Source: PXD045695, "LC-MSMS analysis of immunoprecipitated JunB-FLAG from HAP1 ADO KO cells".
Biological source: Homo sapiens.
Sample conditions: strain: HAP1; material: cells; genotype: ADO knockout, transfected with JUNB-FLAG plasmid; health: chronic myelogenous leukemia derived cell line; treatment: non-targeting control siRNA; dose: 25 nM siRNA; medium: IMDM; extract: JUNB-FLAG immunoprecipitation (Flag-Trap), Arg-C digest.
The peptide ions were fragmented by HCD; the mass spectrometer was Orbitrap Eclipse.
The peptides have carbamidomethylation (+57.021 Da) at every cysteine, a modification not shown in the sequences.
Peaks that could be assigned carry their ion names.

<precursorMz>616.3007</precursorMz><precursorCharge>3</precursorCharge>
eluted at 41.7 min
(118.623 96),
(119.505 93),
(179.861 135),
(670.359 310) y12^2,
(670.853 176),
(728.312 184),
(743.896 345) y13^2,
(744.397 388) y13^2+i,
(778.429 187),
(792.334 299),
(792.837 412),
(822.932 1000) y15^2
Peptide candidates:
- [+42.0106]-CSAFHRAESGTELLAR, 0.60
- other, 0.40